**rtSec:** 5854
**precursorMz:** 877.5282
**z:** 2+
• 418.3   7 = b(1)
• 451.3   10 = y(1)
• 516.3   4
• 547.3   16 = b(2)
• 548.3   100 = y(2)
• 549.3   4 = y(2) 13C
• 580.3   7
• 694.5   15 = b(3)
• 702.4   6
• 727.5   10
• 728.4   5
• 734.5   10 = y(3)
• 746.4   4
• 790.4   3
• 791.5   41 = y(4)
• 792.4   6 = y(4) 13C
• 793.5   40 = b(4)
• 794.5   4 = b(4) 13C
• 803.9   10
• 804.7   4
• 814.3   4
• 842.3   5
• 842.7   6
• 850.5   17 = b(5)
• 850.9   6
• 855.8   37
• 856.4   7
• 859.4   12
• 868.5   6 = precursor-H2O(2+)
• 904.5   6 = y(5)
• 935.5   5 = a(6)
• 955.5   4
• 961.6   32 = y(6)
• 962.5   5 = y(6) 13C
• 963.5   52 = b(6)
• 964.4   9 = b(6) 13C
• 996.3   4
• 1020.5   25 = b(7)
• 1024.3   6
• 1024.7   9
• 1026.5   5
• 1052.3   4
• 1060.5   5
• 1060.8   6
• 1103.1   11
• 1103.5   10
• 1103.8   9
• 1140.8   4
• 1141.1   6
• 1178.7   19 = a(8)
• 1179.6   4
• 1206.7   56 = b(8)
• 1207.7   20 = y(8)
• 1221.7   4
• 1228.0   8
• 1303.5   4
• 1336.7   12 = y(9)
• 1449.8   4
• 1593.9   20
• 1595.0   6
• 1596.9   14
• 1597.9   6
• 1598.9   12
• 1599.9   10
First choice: (tmtpro)-LEFVGIGWPK(tmtpro) [very high]
Formula: C73[13C]14H134N14[15N]4O19 | Calculated monoisotopic mass: 1753.0424 Da | Precursor error: -0.3 ppm | Share of listed intensity explained: 63% | Cleavages seen: 9 of 9 | Protein match: Amino acid ABC transporter substrate-binding protein (KY5_4971, A0A291QE60) | Residues: 508-517 | Order taken from the database: none

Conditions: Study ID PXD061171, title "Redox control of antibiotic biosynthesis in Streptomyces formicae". Species: Streptomyces formicae. Recorded for this sample: material: whole-cell biomass; medium: SFM agar; time: 5 days growth. Enzyme used for proteolysis: trypsin. Spectra from Orbitrap Eclipse, fragmentation method CID. The fragment scans are low resolution (about ±0.5 m/z).